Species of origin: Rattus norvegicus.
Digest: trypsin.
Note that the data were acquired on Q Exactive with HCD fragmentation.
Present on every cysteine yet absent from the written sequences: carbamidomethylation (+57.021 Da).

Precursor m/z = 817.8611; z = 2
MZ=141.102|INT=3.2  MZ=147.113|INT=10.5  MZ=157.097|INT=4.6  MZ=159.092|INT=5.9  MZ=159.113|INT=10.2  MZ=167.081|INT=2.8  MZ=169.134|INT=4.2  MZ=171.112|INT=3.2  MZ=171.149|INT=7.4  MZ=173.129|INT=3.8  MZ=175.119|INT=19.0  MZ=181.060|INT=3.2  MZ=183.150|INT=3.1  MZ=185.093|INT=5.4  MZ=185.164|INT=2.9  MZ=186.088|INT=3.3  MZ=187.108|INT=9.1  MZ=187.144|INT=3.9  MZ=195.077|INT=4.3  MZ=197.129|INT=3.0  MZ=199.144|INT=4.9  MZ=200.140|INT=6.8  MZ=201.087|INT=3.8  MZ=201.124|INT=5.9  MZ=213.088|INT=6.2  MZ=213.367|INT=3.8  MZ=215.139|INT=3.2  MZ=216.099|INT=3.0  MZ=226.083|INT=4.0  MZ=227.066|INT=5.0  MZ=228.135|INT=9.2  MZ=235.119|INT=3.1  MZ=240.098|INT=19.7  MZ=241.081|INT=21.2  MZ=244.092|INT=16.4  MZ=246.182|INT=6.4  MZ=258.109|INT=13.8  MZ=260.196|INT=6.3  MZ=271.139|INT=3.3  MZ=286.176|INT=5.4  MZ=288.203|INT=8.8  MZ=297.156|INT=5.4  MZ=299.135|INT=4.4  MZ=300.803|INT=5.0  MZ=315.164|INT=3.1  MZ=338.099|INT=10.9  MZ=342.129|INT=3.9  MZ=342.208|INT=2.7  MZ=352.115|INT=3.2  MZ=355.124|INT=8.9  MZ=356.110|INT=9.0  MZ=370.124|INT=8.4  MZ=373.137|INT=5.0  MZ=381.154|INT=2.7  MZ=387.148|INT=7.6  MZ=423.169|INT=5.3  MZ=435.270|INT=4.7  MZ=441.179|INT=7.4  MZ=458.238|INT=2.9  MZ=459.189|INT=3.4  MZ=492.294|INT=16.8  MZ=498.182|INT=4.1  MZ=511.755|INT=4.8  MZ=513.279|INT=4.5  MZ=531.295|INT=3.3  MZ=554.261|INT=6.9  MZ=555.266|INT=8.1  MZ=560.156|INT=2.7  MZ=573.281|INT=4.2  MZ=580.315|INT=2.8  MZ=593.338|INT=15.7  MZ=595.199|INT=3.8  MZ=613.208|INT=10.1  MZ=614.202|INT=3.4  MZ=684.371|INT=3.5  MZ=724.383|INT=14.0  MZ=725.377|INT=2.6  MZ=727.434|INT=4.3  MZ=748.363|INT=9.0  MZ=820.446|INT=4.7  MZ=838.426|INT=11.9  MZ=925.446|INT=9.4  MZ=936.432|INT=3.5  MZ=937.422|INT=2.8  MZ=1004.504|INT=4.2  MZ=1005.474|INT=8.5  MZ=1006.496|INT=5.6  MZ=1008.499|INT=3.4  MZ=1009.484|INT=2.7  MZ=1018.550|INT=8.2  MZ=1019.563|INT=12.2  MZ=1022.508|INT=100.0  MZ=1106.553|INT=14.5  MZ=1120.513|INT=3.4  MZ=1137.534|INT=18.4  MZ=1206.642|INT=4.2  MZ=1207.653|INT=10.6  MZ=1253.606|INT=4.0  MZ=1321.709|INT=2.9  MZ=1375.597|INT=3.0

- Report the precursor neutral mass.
  Neutral mass = 2 × (m/z − 1.00728) = 1633.708 Da.

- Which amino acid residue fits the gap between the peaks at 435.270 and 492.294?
  Measured gap 57.024 versus residue mass 57.021: a match to glycine (G).

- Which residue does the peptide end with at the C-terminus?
  Arginine, i.e. R.

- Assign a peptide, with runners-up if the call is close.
  (pyro)-QEEQDPSNMTGFLR
Probability correct: 99%

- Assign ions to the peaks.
  175.119 [y(1)], 288.203 [y(2)], 435.270 [y(3)], 492.294 [y(4)], 593.338 [y(5)], 724.383 [y(6)], 838.426 [y(7)], 925.446 [y(8)], 1022.508 [y(9)], 511.755 [y(9)++], 1137.534 [y(10)], 241.081 [b(2)], 370.124 [b(3)], 498.182 [b(4)], 613.208 [b(5)], 1004.504 [y(9)-H2O], 1005.474 [y(9)-NH3], 1120.513 [y(10)-NH3], 352.115 [b(3)-H2O], 595.199 [b(5)-H2O], 213.088 [a(2)], 342.129 [a(3)], 157.097 [internal PS-CO], 167.081 [internal PS-H2O], 185.093 [internal PS], 216.099 [internal QD-CO], 240.098 [internal EQ-H2O], 244.092 [internal QD], 258.109 [internal EQ], 299.135 [internal PSN], 355.124 [internal EQD-H2O], 373.137 [internal EQD], 387.148 [internal EEQ]

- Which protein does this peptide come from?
  Solute carrier organic anion transporter family member 1B2 (Slco1b2, Q9QZX8), residues 311 to 324.

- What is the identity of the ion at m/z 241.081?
  The signal at m/z 241.081 is annotated b(2): the first 2 residues (QE), charge 1+.

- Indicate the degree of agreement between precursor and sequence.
  By calculation the m/z is 817.8594, which means an error of +2.1 ppm.

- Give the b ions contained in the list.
  b2, b3, b4 and b5.